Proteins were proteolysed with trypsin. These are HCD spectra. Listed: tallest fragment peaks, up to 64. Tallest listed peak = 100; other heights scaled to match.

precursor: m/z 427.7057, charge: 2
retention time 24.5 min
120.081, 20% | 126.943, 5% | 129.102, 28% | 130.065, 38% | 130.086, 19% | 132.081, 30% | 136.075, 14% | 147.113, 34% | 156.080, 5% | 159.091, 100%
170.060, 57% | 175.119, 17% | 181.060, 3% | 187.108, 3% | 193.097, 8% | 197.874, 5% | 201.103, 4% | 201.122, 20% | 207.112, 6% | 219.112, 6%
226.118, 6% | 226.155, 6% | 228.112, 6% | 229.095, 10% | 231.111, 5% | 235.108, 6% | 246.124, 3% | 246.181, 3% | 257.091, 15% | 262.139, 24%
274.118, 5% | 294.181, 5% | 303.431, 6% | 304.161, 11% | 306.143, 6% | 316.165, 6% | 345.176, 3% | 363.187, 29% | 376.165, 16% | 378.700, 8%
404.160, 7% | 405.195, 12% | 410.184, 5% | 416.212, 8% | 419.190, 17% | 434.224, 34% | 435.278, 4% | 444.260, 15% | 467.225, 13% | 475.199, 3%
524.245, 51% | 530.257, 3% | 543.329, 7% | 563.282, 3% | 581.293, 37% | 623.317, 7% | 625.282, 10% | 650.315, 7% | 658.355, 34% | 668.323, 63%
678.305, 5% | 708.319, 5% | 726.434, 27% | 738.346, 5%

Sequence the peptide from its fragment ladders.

Given a precursor m/z of 427.7057 and a charge of 2+, the neutral mass equals 853.397 Da.

y series from the C-terminal end, starting value H2O + H+ (19.018):
y1 147.113: +128.095 = K
y2 262.139: +115.026 = D
y3 363.187: +101.048 = T
y4 434.224: +71.037 = A
y5 581.293: +147.069 = F
y6 668.323: +87.030 = S
Spacing between the final y ion and MH+: 186.08 = W

WSFATDK matches; calculated mass 853.397 Da.

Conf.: confident, 99%
Assignments: y1 +K = 147.113, y2 +D = 262.139, y3 +T = 363.187, y4 +A = 434.224, y5 +F = 581.293, y6 +S = 668.323, b2 +WS = 274.118, y1-H2O = 129.102, y1-NH3 = 130.086, y3-H2O = 345.176, y4-H2O = 416.212, y5-H2O = 563.282, y6-H2O = 650.315, a2 = 246.124, p-NH3^2 = 419.190, internal SF-CO = 207.112, internal FA = 219.112, internal SF = 235.108, internal SFA = 306.143, imm F = 120.081, imm W = 159.091